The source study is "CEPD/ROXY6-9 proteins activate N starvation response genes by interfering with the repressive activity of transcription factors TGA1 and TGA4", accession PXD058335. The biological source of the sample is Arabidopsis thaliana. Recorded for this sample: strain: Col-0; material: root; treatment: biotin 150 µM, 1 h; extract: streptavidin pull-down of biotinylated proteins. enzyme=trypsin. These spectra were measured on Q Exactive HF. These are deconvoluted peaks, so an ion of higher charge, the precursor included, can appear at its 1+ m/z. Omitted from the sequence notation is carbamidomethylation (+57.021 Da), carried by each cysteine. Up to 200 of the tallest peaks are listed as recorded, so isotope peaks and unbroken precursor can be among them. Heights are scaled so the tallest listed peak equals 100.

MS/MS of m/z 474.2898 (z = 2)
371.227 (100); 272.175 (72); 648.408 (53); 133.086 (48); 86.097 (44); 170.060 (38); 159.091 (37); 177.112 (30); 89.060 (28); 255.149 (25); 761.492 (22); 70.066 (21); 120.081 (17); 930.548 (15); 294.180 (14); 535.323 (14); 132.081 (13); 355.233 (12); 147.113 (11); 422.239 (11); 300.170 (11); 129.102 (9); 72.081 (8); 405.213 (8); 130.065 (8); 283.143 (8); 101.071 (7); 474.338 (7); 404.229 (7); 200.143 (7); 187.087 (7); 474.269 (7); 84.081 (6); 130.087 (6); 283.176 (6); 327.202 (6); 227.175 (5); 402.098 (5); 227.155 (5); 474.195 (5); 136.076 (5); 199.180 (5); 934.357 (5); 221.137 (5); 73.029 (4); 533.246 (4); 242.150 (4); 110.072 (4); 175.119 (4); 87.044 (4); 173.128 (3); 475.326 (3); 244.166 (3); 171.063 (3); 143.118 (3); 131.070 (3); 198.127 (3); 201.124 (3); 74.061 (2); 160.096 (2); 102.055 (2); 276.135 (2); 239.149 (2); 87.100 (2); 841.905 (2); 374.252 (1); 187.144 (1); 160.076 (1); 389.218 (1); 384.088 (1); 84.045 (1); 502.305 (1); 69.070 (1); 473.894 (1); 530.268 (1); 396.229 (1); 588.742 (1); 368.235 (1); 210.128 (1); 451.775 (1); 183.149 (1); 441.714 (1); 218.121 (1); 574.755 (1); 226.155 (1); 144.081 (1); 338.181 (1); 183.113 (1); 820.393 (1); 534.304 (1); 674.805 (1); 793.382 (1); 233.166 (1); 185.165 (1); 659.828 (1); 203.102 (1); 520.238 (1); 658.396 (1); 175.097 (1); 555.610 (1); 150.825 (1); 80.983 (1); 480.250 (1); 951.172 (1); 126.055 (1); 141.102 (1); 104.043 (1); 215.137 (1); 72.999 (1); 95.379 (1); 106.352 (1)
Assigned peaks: y1 +K (147.113) | y2 +F (294.180) | y3 +Q (422.239) | y4 +I (535.323) | y5 +L (648.408) | y6 +I (761.492) | b2 +WI (300.170) | y1-H2O (129.102) | y1-NH3 (130.087) | y3-H2O (404.229) | y3-NH3 (405.213) | a2 (272.175) | int. LIQ (355.233) | int. IQF (389.218) | int. LIQF (502.305) | immonium Q-NH3 (84.045) | immonium K-NH3 (84.081) | immonium L/I (86.097) | immonium Q (101.071) | immonium F (120.081) | immonium W (159.091) | immonium L/I M+1 (87.100) | immonium W M+1 (160.096)
ID: WILIQFK, probability 99%
PTMs: none
Calculated monoisotopic mass: 946.5640 Da
Error: +1.1 ppm
Matched intensity: 42%
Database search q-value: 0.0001
Precursor neutral mass: 946.565 Da
Residues whose order the peaks leave open: none